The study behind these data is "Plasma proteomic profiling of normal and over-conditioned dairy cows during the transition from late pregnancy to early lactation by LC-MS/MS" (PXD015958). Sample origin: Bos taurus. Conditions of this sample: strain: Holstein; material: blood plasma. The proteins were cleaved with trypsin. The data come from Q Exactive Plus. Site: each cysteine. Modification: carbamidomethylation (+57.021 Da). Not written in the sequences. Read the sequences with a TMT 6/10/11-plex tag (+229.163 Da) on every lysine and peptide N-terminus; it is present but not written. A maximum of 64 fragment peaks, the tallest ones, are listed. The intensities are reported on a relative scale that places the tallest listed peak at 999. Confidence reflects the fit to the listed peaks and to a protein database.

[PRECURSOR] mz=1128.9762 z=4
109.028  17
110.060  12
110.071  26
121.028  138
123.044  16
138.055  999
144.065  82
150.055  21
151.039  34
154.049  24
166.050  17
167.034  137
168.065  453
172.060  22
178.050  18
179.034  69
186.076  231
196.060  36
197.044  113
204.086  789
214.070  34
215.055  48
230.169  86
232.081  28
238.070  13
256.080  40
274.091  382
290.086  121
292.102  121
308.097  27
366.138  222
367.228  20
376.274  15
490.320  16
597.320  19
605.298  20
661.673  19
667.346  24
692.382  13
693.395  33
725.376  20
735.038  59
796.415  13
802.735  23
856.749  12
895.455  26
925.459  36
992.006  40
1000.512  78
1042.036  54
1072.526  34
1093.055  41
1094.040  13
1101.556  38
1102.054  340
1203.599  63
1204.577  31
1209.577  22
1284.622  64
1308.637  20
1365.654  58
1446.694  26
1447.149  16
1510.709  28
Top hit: HTEQAEFHVSDN[Glycan:HexNAc4Hex5NeuAc2NeuGc1]K via the M+1 peak
Confidence: good
PTMs: an N-glycan of composition HexNAc4Hex5NeuAc2NeuGc1 on N12
Elemental formula: C176[13C]8H289N29[15N]2O98
Calculated monoisotopic mass: 4510.8793 Da
Bonds covered: 10 of 12
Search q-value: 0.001
Precursor neutral mass: 4511.876 Da (M+1 peak)
Peaks accounted for:
* 110.071 = imm(H)
* 138.055 = oxonium HexNAc fragment
* 144.065 = oxonium HexNAc fragment
* 168.065 = oxonium HexNAc-2H2O
* 186.076 = oxonium HexNAc-H2O
* 204.086 = oxonium HexNAc
* 230.169 = whole tag
* 274.091 = oxonium NeuAc-H2O
* 290.086 = oxonium NeuGc-H2O
* 292.102 = oxonium NeuAc
* 308.097 = oxonium NeuGc
* 366.138 = oxonium HexHexNAc
* 367.228 = b1
* 376.274 = y1
* 490.320 = y2
* 597.320 = b3
* 605.298 = b8 2+
* 667.346 = Y0 3+
* 692.382 = y4
* 725.376 = b4
* 735.038 = Y1 3+
* 796.415 = b5
* 802.735 = Y2 3+
* 856.749 = Y3 3+
* 925.459 = b6
* 1000.512 = Y0 2+
* 1072.526 = b7
* 1102.054 = Y1 2+
* 1203.599 = Y2 2+
* 1209.577 = b8
* 1284.622 = Y3 2+
* 1308.637 = b9
* 1365.654 = Y4 2+
* 1446.694 = Y5 2+
* 1510.709 = b11